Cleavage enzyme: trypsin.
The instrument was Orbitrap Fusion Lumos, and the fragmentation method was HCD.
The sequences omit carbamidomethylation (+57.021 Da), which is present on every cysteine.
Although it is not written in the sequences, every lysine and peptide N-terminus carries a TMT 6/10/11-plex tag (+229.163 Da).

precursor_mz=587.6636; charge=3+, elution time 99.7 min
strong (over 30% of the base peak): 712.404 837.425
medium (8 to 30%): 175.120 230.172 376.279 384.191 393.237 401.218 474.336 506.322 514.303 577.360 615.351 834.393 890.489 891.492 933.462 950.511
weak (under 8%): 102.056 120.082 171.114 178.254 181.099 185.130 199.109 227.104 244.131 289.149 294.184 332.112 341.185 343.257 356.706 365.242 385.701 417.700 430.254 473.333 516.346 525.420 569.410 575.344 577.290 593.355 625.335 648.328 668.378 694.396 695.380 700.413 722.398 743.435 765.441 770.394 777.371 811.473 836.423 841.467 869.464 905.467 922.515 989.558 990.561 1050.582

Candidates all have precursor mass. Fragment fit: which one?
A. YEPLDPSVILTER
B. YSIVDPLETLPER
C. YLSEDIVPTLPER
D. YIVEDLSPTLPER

The peptide is YLSEDIVPTLPER (C).

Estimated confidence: confident, 99%
Ions assigned:
102.056 imm. E
171.114 PT-CO internal
175.120 y1
181.099 PT-H2O internal
199.109 PT internal
227.104 PE internal
230.172 cleaved tag
332.112 SED internal
356.706 y6++
365.242 a1
384.191 y3-NH3
393.237 b1
401.218 y3
506.322 b2
514.303 y4
575.344 b3-H2O
593.355 b3
615.351 y5
694.396 y6-H2O
695.380 y6-NH3
712.404 y6
722.398 b4
811.473 y7
837.425 b5
922.515 a6
950.511 b6